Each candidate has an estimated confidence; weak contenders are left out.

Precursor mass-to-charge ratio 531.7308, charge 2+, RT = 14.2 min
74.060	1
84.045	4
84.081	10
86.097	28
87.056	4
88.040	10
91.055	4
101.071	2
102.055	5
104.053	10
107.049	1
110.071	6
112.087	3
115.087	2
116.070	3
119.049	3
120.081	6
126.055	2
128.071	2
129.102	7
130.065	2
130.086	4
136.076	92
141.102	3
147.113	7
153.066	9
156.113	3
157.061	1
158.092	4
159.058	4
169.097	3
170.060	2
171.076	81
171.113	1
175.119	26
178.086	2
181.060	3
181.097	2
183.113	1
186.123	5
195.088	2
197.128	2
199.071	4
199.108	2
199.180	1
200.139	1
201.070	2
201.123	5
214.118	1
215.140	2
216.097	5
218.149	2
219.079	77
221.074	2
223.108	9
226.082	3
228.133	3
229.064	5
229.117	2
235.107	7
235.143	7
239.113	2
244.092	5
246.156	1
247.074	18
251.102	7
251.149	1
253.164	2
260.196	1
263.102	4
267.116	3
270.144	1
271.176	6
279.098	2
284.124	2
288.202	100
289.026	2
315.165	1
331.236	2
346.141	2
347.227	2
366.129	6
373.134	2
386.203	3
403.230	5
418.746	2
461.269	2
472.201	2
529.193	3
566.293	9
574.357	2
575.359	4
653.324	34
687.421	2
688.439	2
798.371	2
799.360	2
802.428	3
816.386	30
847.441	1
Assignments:
- 86.097: immonium L/I
- 88.040: a1
- 104.053: immonium M
- 112.087: immonium R-NH3
- 136.076: immonium Y
- 158.092: y1-NH3
- 175.119: y1
- 201.123: internal-DI-CO
- 219.079: a2
- 223.108: internal-YS-CO
- 229.064: b2-H2O
- 229.117: internal-DI
- 247.074: b2
- 251.102: internal-YS
- 271.176: y2-NH3
- 279.098: internal-YD
- 288.202: y2
- 366.129: internal-SYD
- 386.203: y3-NH3
- 403.230: y3
- 529.193: internal-YSYD
- 566.293: y4
- 653.324: y5
- 798.371: y6-H2O
- 799.360: y6-NH3
- 816.386: y6
Candidates:
  DMYSYDIR	0.99
Modified residues: none | Theoretical neutral mass: 1061.4488 Da | Error: -1.6 ppm | Intensity explained: 63% | Bonds covered: 6 of 7 | Species: Mus musculus | Neutral mass: 1061.447 Da

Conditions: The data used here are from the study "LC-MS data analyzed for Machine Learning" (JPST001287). Organism: Mus musculus. Method study using machine learning to classify true peptide chromatographic peaks versus noise in LC-MS/MS data. Tryptic digests of a single mouse liver were analysed unlabelled for algorithm training and evaluation, and as a 1:1 mixture of light and heavy dimethyl-labelled peptides for a quantitative test. Liver homogenized in phase-transfer surfactant, reduced (TCEP), alkylated (iodoacetamide), digested with trypsin and Lys-C, StageTip C18 desalted; optional light/heavy dimethyl labelling; nanoLC (EASY-nLC 1000, C18) with Q Exactive MS/MS. Sample details: strain: C57BL/6; material: liver; health: healthy adult male; extract: tryptic and Lys-C peptides. Enzyme: trypsin. The measurements were made on Q Exactive.